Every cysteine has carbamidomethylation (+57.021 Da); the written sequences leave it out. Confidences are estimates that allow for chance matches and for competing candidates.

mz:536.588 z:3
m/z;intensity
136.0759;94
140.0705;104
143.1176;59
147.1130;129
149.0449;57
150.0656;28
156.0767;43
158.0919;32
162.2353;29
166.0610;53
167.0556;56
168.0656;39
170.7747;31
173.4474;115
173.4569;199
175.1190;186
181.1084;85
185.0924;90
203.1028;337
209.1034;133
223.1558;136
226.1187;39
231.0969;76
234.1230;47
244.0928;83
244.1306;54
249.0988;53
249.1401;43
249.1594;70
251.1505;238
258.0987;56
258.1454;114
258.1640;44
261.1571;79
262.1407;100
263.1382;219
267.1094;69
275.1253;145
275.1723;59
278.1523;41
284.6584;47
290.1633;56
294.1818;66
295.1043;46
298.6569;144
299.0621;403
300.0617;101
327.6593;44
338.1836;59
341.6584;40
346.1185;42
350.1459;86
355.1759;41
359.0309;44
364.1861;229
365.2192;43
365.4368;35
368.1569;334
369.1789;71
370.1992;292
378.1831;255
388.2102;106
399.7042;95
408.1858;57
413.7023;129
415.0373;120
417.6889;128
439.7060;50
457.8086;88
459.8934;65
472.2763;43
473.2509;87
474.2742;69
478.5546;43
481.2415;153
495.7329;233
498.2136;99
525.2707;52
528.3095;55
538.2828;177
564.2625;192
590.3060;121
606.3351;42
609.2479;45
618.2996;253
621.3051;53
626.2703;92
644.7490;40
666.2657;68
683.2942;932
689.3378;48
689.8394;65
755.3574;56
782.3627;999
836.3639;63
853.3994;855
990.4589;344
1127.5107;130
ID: TEHLHHAVGQCYR
ID confidence: 99%
Modified residues: only the fixed ones
Theoretical neutral mass: 1606.7423 Da
Bond coverage: 11 of 12
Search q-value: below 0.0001
From protein: Valine--tRNA ligase (valS, Q8RHK3)
Precursor neutral mass: 1606.742 Da
Assignments: y1 (175.1190), y2 (338.1836), y3 (498.2136), y4 (626.2703), y5 (683.2942), y6 (782.3627), y7 (853.3994), y8 (990.4589), y8^2 (495.7329), y9 (1127.5107), y9^2 (564.2625), y11^2 (689.3378), y11^3 (459.8934), b2 (231.0969), b3 (368.1569), b4 (481.2415), b5 (618.2996), b6 (755.3574), b6^2 (378.1831), b7^2 (413.7023), y1-NH3 (158.0919), y4-NH3 (609.2479), y5-NH3 (666.2657), b3-H2O (350.1459), b6-H2O^2 (369.1789), a2 (203.1028), a5 (590.3060), internal HA-CO (181.1084), internal HA (209.1034), internal HL-CO (223.1558), internal EH-H2O (249.0988), internal HL (251.1505), internal EH (267.1094), internal HH (275.1253), internal GQC (346.1185), internal HLH (388.2102), internal HLHH (525.2707), immonium Y (136.0759), y11^2+i (689.8394)

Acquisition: The sample comes from Fusobacterium nucleatum subsp. nucleatum ATCC 23726. Sample details: strain: ATCC 23726; material: cells; genome: NZ_CP028109.1. Digestion enzyme: trypsin. MS instrument: Orbitrap Fusion | fragmentation: HCD.